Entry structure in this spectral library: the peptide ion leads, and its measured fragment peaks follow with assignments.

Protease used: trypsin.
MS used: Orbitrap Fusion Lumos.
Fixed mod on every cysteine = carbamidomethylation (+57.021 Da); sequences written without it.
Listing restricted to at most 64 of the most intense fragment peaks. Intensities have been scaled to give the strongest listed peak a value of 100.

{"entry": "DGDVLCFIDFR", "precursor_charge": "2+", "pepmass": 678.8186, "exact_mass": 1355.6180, "mz": [1069.552, 970.484, 857.398, 840.382, 823.407, 697.367, 660.366, 565.292, 550.295, 547.270, 466.231, 437.212, 413.241, 399.225, 387.154, 385.249, 383.194, 366.166, 359.156, 356.148, 322.188, 300.157, 296.196, 288.201, 288.083, 272.125, 270.073, 263.139, 263.105, 254.151, 249.125, 237.124, 233.164, 229.118, 227.175, 216.098, 215.139, 213.160, 213.087, 211.145, 201.124, 199.181, 198.088, 197.129, 187.108, 187.071, 185.165, 175.119, 173.128, 173.056, 171.113, 169.133, 169.097, 159.091, 157.133, 149.353, 149.339, 147.113, 143.118, 136.076, 130.086, 130.065, 129.102, 120.081], "intensity": [14, 100, 95, 12, 7, 40, 8, 11, 9, 8, 9, 11, 9, 11, 13, 9, 16, 8, 21, 10, 78, 44, 10, 8, 91, 8, 8, 9, 8, 12, 9, 19, 9, 16, 9, 14, 11, 19, 8, 9, 23, 16, 8, 23, 11, 8, 19, 38, 14, 22, 18, 17, 8, 22, 8, 20, 14, 20, 10, 53, 13, 16, 47, 81], "ion": ["y8", "y7", "y6", "", "", "y5", "", "", "y4", "", "", "y3", "", "", "b4", "", "", "", "a4", "", "y2", "", "", "", "b3", "internal-GDV", "b3-H2O", "", "internal-DF", "", "", "", "", "internal-ID", "", "", "", "internal-VL", "", "", "internal-ID-CO", "", "", "", "", "", "internal-VL-CO", "y1", "", "b2", "", "", "", "", "", "", "", "", "", "", "", "", "", "imm(F)"]}
Match confidence: 99%

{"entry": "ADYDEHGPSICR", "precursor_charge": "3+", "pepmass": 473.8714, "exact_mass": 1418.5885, "mz": [955.446, 826.400, 820.426, 819.435, 811.456, 749.354, 746.456, 705.363, 700.321, 689.339, 674.786, 632.318, 625.377, 618.824, 617.269, 604.297, 583.275, 535.735, 535.263, 526.307, 517.201, 478.219, 469.716, 469.220, 465.223, 460.710, 448.236, 419.215, 413.703, 335.150, 324.144, 296.150, 294.182, 288.202, 279.097, 267.109, 260.198, 251.102, 249.097, 246.156, 244.166, 239.115, 226.119, 221.128, 221.104, 215.139, 204.133, 201.123, 195.088, 187.144, 187.071, 185.128, 183.150, 178.285, 175.119, 173.127, 159.076, 157.133, 147.112, 143.118, 141.065, 136.075, 130.086, 129.102], "intensity": [7, 13, 11, 9, 37, 12, 12, 8, 10, 100, 11, 39, 46, 17, 20, 13, 6, 20, 7, 16, 6, 7, 6, 13, 5, 9, 5, 6, 28, 9, 11, 14, 6, 6, 6, 14, 10, 18, 10, 8, 11, 7, 7, 16, 7, 9, 6, 11, 8, 29, 21, 6, 7, 9, 40, 14, 22, 26, 47, 9, 40, 58, 25, 86], "ion": ["y8", "y7", "", "", "", "", "", "", "", "y6", "y11++", "y5", "", "", "y10++", "", "", "y9++", "y4", "", "", "y8++", "y8-NH3++", "y8-H2O++", "", "", "y3", "", "y7++", "y2", "", "", "", "", "", "", "", "", "", "", "", "", "", "", "", "", "", "", "", "", "b2", "", "", "", "y1", "", "a2", "", "", "", "", "imm(Y)", "", ""]}
Match confidence: 99%

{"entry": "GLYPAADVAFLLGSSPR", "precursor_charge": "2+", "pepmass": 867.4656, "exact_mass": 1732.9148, "mz": [1493.733, 1492.772, 1400.753, 1329.680, 1303.702, 1232.663, 1187.608, 1161.625, 1071.584, 1046.602, 947.531, 930.529, 876.495, 785.433, 782.402, 729.426, 712.390, 700.882, 672.336, 616.343, 525.265, 503.258, 497.272, 454.231, 446.237, 426.239, 407.161, 391.162, 376.188, 355.162, 334.178, 312.155, 272.171, 263.102, 261.160, 261.125, 255.146, 244.093, 243.135, 242.150, 240.135, 233.166, 233.129, 228.135, 214.154, 212.103, 211.145, 201.123, 197.128, 185.164, 185.093, 183.150, 181.097, 178.282, 175.119, 173.128, 171.113, 169.133, 169.097, 167.081, 159.092, 147.113, 143.118, 141.102], "intensity": [5, 7, 100, 9, 38, 51, 6, 48, 7, 40, 77, 6, 51, 6, 6, 30, 6, 10, 8, 34, 10, 33, 6, 14, 6, 5, 6, 6, 8, 43, 7, 6, 9, 6, 9, 9, 8, 11, 6, 6, 17, 6, 7, 6, 5, 7, 6, 13, 9, 7, 8, 8, 8, 10, 23, 7, 11, 6, 25, 6, 17, 12, 8, 12], "ion": ["", "", "y14", "", "y13", "y12", "", "y11", "", "y10", "y9", "", "y8", "", "", "y7", "", "y14++", "", "y6", "internal-PAADVA", "y5", "", "internal-PAADV", "y4", "", "", "", "", "internal-PAAD", "b3", "", "y2", "", "internal-FL", "internal-YP", "y2-NH3", "", "", "", "internal-PAA", "internal-FL-CO", "internal-YP-CO", "", "", "", "", "", "", "", "internal-SP", "", "", "", "y1", "", "b2", "", "internal-PA", "internal-SP-H2O", "", "", "a2", "internal-PA-CO"]}
Match confidence: 99%

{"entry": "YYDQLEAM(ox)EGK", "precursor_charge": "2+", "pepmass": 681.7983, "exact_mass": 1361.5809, "mz": [1199.532, 1135.553, 1094.505, 1084.499, 1036.461, 994.469, 993.451, 972.466, 938.425, 937.433, 929.455, 921.443, 916.442, 904.401, 903.432, 900.412, 857.431, 840.396, 823.383, 798.373, 793.376, 729.379, 672.822, 660.327, 632.335, 616.294, 551.249, 523.263, 497.231, 487.251, 480.213, 442.162, 416.213, 357.181, 348.124, 333.178, 327.134, 315.167, 299.139, 279.096, 278.114, 244.093, 233.092, 229.118, 218.150, 217.081, 216.097, 215.139, 204.135, 201.123, 200.139, 197.129, 187.144, 183.149, 178.281, 175.119, 173.128, 169.134, 169.097, 147.113, 136.076, 130.086, 129.102, 120.080], "intensity": [5, 13, 3, 3, 24, 3, 6, 20, 5, 5, 11, 5, 10, 7, 3, 4, 5, 7, 6, 4, 15, 9, 3, 9, 4, 12, 14, 8, 5, 10, 9, 7, 7, 4, 4, 7, 13, 5, 65, 3, 7, 10, 3, 4, 3, 4, 3, 8, 8, 6, 4, 4, 5, 3, 3, 14, 4, 3, 6, 13, 100, 6, 36, 9], "ion": ["y10", "", "", "", "y9", "", "", "y9-CH4SO", "", "", "", "y8", "", "y8-NH3", "y8-H2O", "", "", "", "", "", "y7", "y7-CH4SO", "", "", "", "y6-CH4SO", "y5", "", "", "y5-CH4SO", "y4", "b3", "y4-CH4SO", "", "internal-EAM(ox)", "y3", "b2", "y3-H2O", "a2", "internal-YD", "", "internal-DQ", "", "", "", "", "internal-DQ-CO", "", "y2", "", "", "", "", "", "", "", "", "", "", "y1", "imm(Y)", "y1-NH3", "y1-H2O", ""]}
Match confidence: 99%

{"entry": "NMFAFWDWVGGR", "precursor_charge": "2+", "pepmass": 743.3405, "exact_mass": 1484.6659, "mz": [1240.590, 1093.527, 1022.485, 875.411, 739.369, 726.286, 725.308, 708.272, 698.285, 697.303, 689.334, 686.365, 680.268, 628.277, 574.308, 562.234, 481.212, 480.209, 448.189, 447.189, 430.180, 394.143, 393.154, 379.161, 364.150, 347.141, 346.139, 335.145, 318.147, 317.147, 299.136, 282.108, 279.121, 278.113, 263.103, 250.122, 249.122, 246.089, 243.133, 235.108, 229.117, 228.135, 227.103, 218.095, 217.134, 216.098, 215.138, 211.143, 203.101, 201.123, 197.128, 187.143, 185.091, 183.149, 175.119, 170.092, 169.133, 159.091, 157.097, 149.356, 147.112, 136.075, 130.086, 129.102], "intensity": [45, 30, 46, 34, 12, 23, 24, 33, 13, 18, 21, 15, 13, 14, 30, 12, 39, 22, 27, 22, 21, 19, 25, 32, 23, 15, 12, 12, 17, 16, 15, 20, 12, 46, 40, 14, 17, 18, 13, 53, 15, 19, 12, 27, 12, 40, 22, 15, 12, 29, 19, 15, 26, 18, 36, 20, 16, 38, 14, 14, 31, 100, 19, 58], "ion": ["y10", "y9", "y8", "y7", "", "", "", "", "", "", "y6", "", "", "", "y5", "", "", "", "", "", "", "", "b3", "", "", "", "", "", "", "", "", "", "", "", "", "", "", "b2", "", "", "", "", "", "a2", "", "", "", "", "", "", "", "", "", "", "y1", "", "", "imm(W)", "", "", "", "", "", ""]}
Match confidence: 99%